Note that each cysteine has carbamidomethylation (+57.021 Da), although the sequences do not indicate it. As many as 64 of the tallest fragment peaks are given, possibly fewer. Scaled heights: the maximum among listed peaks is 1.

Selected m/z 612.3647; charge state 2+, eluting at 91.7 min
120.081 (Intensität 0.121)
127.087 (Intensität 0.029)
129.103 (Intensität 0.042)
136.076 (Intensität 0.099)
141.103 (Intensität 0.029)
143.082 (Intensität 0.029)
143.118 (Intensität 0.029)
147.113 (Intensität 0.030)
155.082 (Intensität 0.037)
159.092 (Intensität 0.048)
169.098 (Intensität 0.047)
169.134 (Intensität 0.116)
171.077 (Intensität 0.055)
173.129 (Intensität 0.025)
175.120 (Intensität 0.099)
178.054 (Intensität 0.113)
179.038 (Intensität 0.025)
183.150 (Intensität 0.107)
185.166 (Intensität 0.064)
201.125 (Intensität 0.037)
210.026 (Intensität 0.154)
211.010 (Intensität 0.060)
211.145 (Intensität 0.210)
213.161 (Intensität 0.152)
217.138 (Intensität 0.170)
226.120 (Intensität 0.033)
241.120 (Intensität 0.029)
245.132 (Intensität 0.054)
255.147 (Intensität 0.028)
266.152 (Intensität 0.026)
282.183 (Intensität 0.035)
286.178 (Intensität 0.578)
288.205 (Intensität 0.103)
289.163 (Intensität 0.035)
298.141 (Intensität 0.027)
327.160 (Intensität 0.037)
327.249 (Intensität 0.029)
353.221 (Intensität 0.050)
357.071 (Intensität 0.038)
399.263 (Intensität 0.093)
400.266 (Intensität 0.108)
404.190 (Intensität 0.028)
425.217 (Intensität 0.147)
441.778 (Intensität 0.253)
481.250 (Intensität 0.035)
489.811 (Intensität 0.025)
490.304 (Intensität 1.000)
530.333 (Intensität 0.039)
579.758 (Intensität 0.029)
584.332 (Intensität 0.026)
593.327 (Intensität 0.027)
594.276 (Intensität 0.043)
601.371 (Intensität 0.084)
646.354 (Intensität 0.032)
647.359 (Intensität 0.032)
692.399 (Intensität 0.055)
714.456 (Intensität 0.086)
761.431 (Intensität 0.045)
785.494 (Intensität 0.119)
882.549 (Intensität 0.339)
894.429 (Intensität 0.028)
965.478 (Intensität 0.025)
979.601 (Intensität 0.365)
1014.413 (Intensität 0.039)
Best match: IMPPALALQ[Deamidated]LR, 0.98
Modifications: deamidation on Q9 | Bonds covered: 8 of 10 | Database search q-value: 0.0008 | From protein: Sushi repeat-containing protein SRPX (SRPX, P78539) | Protein positions: 394-404 | Residues the ladder does not order: I1-M2, L8-Q9
Peak labels:
120.081 (Intensität 0.121) = none
127.087 (Intensität 0.029) = none
129.103 (Intensität 0.042) = none
136.076 (Intensität 0.099) = none
141.103 (Intensität 0.029) = internal PA-28
143.082 (Intensität 0.029) = none
143.118 (Intensität 0.029) = none
147.113 (Intensität 0.030) = none
155.082 (Intensität 0.037) = none
159.092 (Intensität 0.048) = none
169.098 (Intensität 0.047) = internal PA
169.134 (Intensität 0.116) = none
171.077 (Intensität 0.055) = none
173.129 (Intensität 0.025) = none
175.120 (Intensität 0.099) = y1
178.054 (Intensität 0.113) = none
179.038 (Intensität 0.025) = none
183.150 (Intensität 0.107) = none
185.166 (Intensität 0.064) = none
201.125 (Intensität 0.037) = none
210.026 (Intensität 0.154) = none
211.010 (Intensität 0.060) = none
211.145 (Intensität 0.210) = none
213.161 (Intensität 0.152) = none
217.138 (Intensität 0.170) = a2
226.120 (Intensität 0.033) = none
241.120 (Intensität 0.029) = none
245.132 (Intensität 0.054) = b2
255.147 (Intensität 0.028) = none
266.152 (Intensität 0.026) = internal PPA
282.183 (Intensität 0.035) = internal PAL
286.178 (Intensität 0.578) = none
288.205 (Intensität 0.103) = y2
289.163 (Intensität 0.035) = none
298.141 (Intensität 0.027) = none
327.160 (Intensität 0.037) = none
327.249 (Intensität 0.029) = none
353.221 (Intensität 0.050) = internal PALA
357.071 (Intensität 0.038) = none
399.263 (Intensität 0.093) = none
400.266 (Intensität 0.108) = none
404.190 (Intensität 0.028) = none
425.217 (Intensität 0.147) = none
441.778 (Intensität 0.253) = y8^2+
481.250 (Intensität 0.035) = none
489.811 (Intensität 0.025) = none
490.304 (Intensität 1.000) = y9^2+
530.333 (Intensität 0.039) = y4
579.758 (Intensität 0.029) = none
584.332 (Intensität 0.026) = none
593.327 (Intensität 0.027) = none
594.276 (Intensität 0.043) = none
601.371 (Intensität 0.084) = y5
646.354 (Intensität 0.032) = none
647.359 (Intensität 0.032) = none
692.399 (Intensität 0.055) = none
714.456 (Intensität 0.086) = y6
761.431 (Intensität 0.045) = none
785.494 (Intensität 0.119) = y7
882.549 (Intensität 0.339) = y8
894.429 (Intensität 0.028) = none
965.478 (Intensität 0.025) = none
979.601 (Intensität 0.365) = y9
1014.413 (Intensität 0.039) = none

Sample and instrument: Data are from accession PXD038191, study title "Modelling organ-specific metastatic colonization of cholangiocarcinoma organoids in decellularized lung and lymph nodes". The sample was obtained from Homo sapiens. Conditions of this sample: material: decellularized lung tissue. Proteolysis was carried out with trypsin. Run on Orbitrap Fusion Lumos, fragmented with HCD.